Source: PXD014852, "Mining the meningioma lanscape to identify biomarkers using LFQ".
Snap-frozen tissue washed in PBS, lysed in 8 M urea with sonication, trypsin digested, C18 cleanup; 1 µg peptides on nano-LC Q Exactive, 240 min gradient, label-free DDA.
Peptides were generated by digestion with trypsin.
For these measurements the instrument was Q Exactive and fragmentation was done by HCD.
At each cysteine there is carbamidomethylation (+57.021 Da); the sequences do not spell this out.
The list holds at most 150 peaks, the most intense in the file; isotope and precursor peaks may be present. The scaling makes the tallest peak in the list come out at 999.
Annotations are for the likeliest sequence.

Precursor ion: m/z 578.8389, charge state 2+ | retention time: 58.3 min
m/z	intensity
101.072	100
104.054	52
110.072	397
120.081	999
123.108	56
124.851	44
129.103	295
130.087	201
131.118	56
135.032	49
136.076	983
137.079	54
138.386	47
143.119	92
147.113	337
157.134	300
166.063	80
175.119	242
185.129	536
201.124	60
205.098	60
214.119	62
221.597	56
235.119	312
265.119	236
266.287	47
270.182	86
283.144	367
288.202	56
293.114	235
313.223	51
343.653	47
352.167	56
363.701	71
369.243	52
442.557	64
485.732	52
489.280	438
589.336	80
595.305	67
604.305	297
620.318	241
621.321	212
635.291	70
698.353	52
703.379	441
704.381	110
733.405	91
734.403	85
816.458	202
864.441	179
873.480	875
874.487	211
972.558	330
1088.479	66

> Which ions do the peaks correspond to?
175.119 is y1 +R, 489.280 is y4 +NTV, 604.305 is y5 +D, 703.379 is y6 +V, 816.458 is y7 +L, 873.480 is y8 +G, 972.558 is y9 +V, 185.129 is b2 +LA, 157.134 is a2, 270.182 is internal-VGL, 704.381 is y6 13C, 874.487 is y8 13C

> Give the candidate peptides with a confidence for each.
{"LAVGLVDNTVR": 0.99}

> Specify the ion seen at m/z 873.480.
You are looking at y8 at m/z 873.480, which corresponds to the last 8 residues (GLVDNTVR), charge 1+.